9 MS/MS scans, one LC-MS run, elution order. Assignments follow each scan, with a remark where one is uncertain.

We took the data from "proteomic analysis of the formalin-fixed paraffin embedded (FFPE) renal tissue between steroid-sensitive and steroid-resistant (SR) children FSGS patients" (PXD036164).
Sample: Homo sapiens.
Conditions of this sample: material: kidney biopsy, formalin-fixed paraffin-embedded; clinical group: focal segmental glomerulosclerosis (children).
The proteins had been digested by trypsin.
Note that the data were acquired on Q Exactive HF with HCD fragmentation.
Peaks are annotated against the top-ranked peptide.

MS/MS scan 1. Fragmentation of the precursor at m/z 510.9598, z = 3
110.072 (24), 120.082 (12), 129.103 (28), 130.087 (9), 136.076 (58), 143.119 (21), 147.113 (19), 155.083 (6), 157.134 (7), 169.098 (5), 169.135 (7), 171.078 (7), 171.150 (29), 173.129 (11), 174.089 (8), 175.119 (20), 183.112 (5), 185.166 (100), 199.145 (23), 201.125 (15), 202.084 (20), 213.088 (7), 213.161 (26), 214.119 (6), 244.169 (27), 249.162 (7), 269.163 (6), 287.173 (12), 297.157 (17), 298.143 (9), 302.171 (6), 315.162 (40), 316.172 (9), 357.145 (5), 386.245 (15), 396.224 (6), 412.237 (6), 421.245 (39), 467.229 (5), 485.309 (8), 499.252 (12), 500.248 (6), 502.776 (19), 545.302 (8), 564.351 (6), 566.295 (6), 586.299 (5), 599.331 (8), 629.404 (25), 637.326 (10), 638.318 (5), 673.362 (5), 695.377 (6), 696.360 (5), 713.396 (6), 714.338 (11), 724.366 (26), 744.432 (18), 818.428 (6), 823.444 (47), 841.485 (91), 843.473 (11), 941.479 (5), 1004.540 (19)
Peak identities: y1-H2O = 129.103; y1-NH3 = 130.087; imm(Y) = 136.076; y1 = 147.113; internal SL-CO = 173.129; internal NS-CO = 174.089; internal SL-H2O = 183.112; a2 = 185.166; internal SL = 201.125; internal NS = 202.084; internal PD = 213.088; b2 = 213.161; internal VN = 214.119; internal GSK(me)-H2O = 269.163; internal GSK(me) = 287.173; internal PDGS = 357.145; b4-H2O = 396.224; y8-H2O++ = 412.237; y8++ = 421.245; internal PDGSK(me) = 499.252; y9++ = 502.776; b11-NH3++ = 586.299; y6 = 629.404; b6-NH3 = 673.362; y7 = 744.432; y8 = 841.485; b9-H2O = 941.479; y9 = 1004.540
Likeliest peptide: LVNSLYPDGSK(me)PVK [0.35]

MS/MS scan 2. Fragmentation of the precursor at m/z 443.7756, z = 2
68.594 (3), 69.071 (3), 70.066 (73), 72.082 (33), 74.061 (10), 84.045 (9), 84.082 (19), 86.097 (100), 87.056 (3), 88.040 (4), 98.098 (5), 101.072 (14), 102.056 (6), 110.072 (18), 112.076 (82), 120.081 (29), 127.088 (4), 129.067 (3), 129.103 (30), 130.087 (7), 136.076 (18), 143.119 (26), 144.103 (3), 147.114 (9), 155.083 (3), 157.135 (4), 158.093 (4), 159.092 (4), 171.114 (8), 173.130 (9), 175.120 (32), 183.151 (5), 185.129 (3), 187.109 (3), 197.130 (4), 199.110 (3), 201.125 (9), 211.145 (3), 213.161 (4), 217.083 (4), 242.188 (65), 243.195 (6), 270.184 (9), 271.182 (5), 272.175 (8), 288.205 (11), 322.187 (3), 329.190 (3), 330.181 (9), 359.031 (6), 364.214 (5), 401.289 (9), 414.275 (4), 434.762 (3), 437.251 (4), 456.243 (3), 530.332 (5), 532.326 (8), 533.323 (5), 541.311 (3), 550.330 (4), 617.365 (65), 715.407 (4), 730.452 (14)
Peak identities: imm(E-H2O) = 84.045; imm(L/I) = 86.097; imm(E) = 102.056; a1 = 129.103; y1-NH3 = 158.093; y1 = 175.120; a2 = 242.188; b2 = 270.184; y2 = 288.205; y3 = 401.289; y4 = 530.332; y5 = 617.365; y6 = 730.452
Likeliest peptide: K(fo)LSELLR [0.85]
PTMs: formylation on K1 | Protein match: Heat shock protein HSP 90-alpha (HSP90AA1, P07900)

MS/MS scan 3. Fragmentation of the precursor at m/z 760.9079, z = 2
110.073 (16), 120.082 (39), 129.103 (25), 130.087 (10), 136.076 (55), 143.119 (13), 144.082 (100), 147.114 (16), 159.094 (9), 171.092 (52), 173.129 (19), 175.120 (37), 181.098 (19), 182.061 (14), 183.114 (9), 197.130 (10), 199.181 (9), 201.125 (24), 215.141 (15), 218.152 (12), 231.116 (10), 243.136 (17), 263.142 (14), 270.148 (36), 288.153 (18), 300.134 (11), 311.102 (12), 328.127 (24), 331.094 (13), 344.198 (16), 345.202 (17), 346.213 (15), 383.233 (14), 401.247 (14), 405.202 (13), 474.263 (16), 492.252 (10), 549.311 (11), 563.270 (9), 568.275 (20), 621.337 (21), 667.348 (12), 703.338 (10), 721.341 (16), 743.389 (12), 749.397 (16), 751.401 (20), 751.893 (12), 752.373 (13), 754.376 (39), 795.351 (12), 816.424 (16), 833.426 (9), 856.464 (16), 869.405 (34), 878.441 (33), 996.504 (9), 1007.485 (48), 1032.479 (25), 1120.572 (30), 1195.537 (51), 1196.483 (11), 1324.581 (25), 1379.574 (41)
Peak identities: no assignments
Likeliest peptide: unassigned

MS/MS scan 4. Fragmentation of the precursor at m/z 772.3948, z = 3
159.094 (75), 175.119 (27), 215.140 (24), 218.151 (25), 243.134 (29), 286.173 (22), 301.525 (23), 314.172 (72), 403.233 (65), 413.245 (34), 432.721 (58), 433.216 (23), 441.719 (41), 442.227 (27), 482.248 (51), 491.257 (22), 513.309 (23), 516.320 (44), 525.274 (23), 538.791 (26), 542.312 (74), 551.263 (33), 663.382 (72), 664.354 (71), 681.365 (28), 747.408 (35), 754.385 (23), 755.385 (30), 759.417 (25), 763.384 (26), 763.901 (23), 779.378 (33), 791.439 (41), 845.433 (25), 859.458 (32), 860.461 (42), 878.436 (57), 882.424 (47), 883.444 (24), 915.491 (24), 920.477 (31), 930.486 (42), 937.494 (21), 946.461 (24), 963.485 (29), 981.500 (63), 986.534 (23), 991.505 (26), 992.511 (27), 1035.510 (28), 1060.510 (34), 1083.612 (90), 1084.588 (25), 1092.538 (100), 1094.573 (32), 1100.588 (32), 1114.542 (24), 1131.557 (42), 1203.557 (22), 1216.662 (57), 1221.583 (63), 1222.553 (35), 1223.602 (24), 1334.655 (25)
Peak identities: no assignments
Likeliest peptide: unassigned

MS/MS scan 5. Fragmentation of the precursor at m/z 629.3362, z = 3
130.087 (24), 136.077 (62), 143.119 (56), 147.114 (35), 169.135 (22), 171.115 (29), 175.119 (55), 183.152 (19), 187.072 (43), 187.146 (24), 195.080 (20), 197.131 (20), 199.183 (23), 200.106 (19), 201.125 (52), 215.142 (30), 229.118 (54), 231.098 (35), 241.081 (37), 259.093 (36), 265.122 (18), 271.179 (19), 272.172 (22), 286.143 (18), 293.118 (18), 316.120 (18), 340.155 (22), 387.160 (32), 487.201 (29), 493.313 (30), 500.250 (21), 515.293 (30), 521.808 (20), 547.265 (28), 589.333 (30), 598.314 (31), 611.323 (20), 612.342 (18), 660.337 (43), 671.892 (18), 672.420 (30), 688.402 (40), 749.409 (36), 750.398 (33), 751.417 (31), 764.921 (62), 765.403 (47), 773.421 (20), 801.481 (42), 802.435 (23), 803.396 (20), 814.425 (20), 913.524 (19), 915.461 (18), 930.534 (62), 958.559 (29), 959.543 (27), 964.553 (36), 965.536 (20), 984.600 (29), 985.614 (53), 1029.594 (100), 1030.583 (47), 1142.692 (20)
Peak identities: y1-NH3 = 130.087; y1 = 147.114; a2 = 231.098; b2-H2O = 241.081; b2 = 259.093; internal EVG = 286.143; b3-H2O = 340.155; y9++ = 515.293; y5 = 589.333; y12++ = 671.892; y6 = 688.402; y14++ = 764.921; y7 = 801.481; y8 = 930.534; y9 = 1029.594; y10 = 1142.692
Likeliest peptide: EEVGEEAIVELVENGK(me)K [0.60]; or EEVGEEAIVELVE(me)NGKK [0.25]
Protein match: Myosin-9 (MYH9, P35579)

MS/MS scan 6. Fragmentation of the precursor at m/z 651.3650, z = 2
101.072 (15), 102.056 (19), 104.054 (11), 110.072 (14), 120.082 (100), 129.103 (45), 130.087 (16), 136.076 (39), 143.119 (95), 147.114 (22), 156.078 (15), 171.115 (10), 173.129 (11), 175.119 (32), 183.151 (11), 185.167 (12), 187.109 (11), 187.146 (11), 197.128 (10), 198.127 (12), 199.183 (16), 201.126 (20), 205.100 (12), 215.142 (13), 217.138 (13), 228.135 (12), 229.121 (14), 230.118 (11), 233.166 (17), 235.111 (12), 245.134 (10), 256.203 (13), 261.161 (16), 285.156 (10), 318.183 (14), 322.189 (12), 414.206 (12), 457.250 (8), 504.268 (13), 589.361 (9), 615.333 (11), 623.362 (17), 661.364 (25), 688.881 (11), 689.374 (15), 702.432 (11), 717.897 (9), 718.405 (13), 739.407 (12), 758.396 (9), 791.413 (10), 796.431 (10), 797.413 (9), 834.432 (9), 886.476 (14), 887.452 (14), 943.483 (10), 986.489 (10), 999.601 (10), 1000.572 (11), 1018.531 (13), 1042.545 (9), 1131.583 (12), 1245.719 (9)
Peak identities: imm(E) = 102.056; y1-H2O = 129.103; y1-NH3 = 130.087; a1 = 143.119; y1 = 147.114; b1 = 171.115; b2 = 285.156; b3 = 414.206; y5 = 589.361; y6 = 702.432; y9 = 1131.583
Likeliest peptide: (cam)-INEWLTLVEK [0.75]

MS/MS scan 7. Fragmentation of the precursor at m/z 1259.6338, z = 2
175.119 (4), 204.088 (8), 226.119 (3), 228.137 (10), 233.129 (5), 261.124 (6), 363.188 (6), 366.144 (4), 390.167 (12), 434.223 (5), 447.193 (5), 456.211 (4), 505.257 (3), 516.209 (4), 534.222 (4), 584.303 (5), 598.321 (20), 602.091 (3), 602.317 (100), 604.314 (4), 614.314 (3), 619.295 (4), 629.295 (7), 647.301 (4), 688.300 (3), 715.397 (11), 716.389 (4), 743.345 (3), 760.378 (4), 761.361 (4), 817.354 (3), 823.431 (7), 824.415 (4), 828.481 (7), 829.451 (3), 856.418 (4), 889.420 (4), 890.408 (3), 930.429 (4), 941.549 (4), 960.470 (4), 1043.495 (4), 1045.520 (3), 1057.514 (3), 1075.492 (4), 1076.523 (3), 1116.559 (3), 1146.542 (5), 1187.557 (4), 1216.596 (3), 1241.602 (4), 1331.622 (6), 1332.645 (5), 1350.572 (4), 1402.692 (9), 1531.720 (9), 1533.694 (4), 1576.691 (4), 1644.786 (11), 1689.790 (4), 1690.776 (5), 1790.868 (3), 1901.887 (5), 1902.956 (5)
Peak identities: b2 = 228.137; internal PY-CO = 233.129; internal PY = 261.124; y3 = 363.188; internal PYE = 390.167; y4 = 434.223; internal PAASE = 456.211; y5 = 505.257; internal PYEGS = 534.222; y6-H2O = 584.303; y6 = 602.317; internal PYEGSI = 647.301; y7 = 715.397; b7-H2O = 743.345; b7 = 761.361; y8 = 828.481; b8-H2O = 856.418; y9 = 941.549; b10 = 1116.559; y13 = 1402.692; y14 = 1531.720; y15 = 1644.786; b15 = 1690.776
Likeliest peptide: AK(fo)PYEGSILEADC(cam)DILIPAASEK [0.55]; or (fo)-AKPYEGSILEADC(cam)DILIPAASEK [0.35]
Protein match: Glutamate dehydrogenase 1, mitochondrial (GLUD1, P00367)

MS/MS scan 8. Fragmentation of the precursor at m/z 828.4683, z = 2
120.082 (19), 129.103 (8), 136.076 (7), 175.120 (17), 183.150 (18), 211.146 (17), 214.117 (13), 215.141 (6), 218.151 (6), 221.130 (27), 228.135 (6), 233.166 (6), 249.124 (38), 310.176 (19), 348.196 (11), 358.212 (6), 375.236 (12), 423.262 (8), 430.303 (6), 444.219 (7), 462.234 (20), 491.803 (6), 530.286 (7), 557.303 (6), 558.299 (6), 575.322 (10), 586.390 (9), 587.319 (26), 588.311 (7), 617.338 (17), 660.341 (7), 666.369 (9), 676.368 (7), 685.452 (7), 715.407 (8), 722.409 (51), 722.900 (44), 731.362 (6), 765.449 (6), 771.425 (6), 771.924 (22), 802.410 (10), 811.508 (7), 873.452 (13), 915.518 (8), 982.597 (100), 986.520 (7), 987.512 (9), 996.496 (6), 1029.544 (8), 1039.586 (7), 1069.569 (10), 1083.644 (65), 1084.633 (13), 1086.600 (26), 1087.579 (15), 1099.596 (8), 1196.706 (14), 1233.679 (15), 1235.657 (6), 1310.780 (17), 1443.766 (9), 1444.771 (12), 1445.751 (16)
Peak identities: imm(F) = 120.082; y1 = 175.120; b3 = 310.176; y3-NH3 = 358.212; y3 = 375.236; b4 = 423.262; b11-NH3++ = 575.322; y5 = 587.319; y11++ = 617.338; y6 = 715.407; y13++ = 722.409; y8 = 915.518; y10-NH3 = 1069.569; y10 = 1086.600; y11 = 1233.679
Likeliest peptide: (fo)-AIPLFGNSLKPDSLR [0.85]
PTMs: formylation on the N-terminus | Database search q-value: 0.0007 | Protein match: Aldo-keto reductase family 7 member A3 (AKR7A3, O95154)

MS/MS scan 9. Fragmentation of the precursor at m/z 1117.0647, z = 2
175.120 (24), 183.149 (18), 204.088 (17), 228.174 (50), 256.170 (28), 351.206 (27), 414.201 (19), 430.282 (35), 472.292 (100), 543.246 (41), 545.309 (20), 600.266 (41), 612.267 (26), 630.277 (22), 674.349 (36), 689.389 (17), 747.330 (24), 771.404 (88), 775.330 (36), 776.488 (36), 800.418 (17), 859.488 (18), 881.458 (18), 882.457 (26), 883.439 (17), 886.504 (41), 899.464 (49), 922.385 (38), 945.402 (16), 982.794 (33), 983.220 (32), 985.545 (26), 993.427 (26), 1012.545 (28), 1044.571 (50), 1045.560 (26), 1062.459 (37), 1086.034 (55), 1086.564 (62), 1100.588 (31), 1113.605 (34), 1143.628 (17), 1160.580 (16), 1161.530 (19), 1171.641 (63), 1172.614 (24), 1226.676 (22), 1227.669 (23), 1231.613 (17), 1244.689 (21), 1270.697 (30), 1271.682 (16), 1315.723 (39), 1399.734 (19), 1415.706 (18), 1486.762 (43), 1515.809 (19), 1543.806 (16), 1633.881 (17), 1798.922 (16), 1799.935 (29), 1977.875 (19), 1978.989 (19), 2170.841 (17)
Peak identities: y1 = 175.120; a2 = 228.174; b2 = 256.170; y4 = 430.282; y5 = 545.309; b5 = 600.266; y6 = 674.349; b6 = 747.330; y8 = 886.504; b8-H2O = 945.402; b9 = 1062.459; y10 = 1100.588; y11 = 1171.641; y12 = 1270.697; y13 = 1399.734; y14 = 1486.762
Likeliest peptide: (cam)-VVNDDFSEVADVLVEDGVVR [0.65]